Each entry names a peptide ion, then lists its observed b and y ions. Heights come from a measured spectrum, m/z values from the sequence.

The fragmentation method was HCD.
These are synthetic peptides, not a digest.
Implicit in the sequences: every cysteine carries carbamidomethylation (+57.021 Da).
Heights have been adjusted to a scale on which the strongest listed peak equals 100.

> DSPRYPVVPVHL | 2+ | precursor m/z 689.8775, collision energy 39
<pre>
132.102: 5 = y1
203.066: 1 = b2
269.161: 100 = y2
358.672: 5 = b6++
368.229: 4 = y3
408.206: 3 = b7++
456.220: 11 = b4
457.740: 4 = b8++
465.282: 11 = y4
506.267: 3 = b9++
619.283: 11 = b5
815.405: 28 = b7
914.473: 41 = b8
1011.526: 4 = b9
1110.594: 22 = b10
</pre>

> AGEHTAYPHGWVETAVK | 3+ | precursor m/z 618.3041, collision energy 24
<pre>
147.113: 46 = y1
246.181: 14 = y2
258.108: 5 = b3
317.218: 6 = y3
395.167: 26 = b4
414.188: 13 = b8++
418.266: 18 = y4
482.717: 100 = b9++
496.215: 15 = b5
511.228: 55 = b10++
513.772: 13 = y9++
547.309: 10 = y5
562.298: 45 = y10++
567.252: 12 = b6
604.268: 28 = b11++
643.830: 21 = y11++
646.377: 18 = y6
653.802: 14 = b12++
679.349: 23 = y12++
718.323: 23 = b13++
729.872: 59 = y13++
768.847: 25 = b14++
798.402: 19 = y14++
804.365: 46 = b15++
827.368: 16 = b8
832.456: 22 = y7
853.900: 36 = b16++
889.478: 85 = y8
1026.537: 12 = y9
</pre>

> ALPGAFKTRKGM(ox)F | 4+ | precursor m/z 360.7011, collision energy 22
<pre>
166.086: 2 = y1
185.128: 5 = b2
313.122: 1 = y2
343.205: 1 = b7++
378.197: 1 = y6++
386.874: 1 = y10+++
410.240: 1 = b5
419.225: 100 = y11+++
442.245: 2 = y7++
456.920: 1 = y12+++
515.779: 1 = y8++
551.297: 2 = y9++
557.308: 1 = b6
579.808: 13 = y10++
628.334: 1 = y11++
755.387: 1 = y6
883.482: 1 = y7
</pre>

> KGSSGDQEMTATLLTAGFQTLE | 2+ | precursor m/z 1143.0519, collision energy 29
<pre>
148.060: 24 = y1
261.145: 42 = y2
362.192: 35 = y3
490.251: 75 = y4
532.236: 31 = b6
597.259: 55 = b12++
637.319: 16 = y5
653.801: 42 = b13++
660.295: 33 = b7
694.341: 17 = y6
710.343: 67 = b14++
760.867: 63 = b15++
765.378: 39 = y7
789.337: 48 = b8
796.385: 15 = b16++
824.896: 88 = b17++
866.425: 62 = y8
898.430: 21 = b18++
920.378: 84 = b9
962.459: 15 = b19++
979.509: 35 = y9
1012.983: 40 = b20++
1021.425: 56 = b10
1092.463: 91 = b11
1193.510: 75 = b12
1306.594: 86 = b13
1419.678: 100 = b14
1520.726: 26 = b15
1591.763: 17 = b16
</pre>